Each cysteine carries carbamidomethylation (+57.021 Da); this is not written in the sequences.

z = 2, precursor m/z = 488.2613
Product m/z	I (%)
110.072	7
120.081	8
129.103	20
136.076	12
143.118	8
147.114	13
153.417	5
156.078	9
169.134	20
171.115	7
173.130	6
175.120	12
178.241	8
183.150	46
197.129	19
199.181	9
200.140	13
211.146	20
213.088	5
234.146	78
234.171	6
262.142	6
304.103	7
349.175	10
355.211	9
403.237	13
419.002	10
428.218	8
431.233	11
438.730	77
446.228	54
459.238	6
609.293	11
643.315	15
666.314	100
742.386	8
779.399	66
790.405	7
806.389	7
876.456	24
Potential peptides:
* VPIGYPDSK - 99%
Modifications: none
Calculated monoisotopic mass: 974.5073 Da
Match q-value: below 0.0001
Residues whose order the peaks leave open: none
Matched peaks: 129.103 y1-H2O; 136.076 immonium Y; 143.118 IG-CO internal; 147.114 y1; 169.134 a2; 171.115 IG internal; 183.150 PI-CO internal; 197.129 b2; 211.146 PI internal; 213.088 PD internal; 234.146 y2; 349.175 y3; 428.218 y4-H2O; 431.233 PIGY internal; 438.730 y8++; 446.228 y4; 609.293 y5; 643.315 PIGYPD internal; 666.314 y6; 742.386 b7; 779.399 y7; 876.456 y8

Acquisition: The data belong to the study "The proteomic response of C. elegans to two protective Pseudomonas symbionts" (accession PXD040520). Organism: Caenorhabditis elegans. Cleavage enzyme: trypsin. Instrument and fragmentation method: Orbitrap Fusion Lumos, HCD.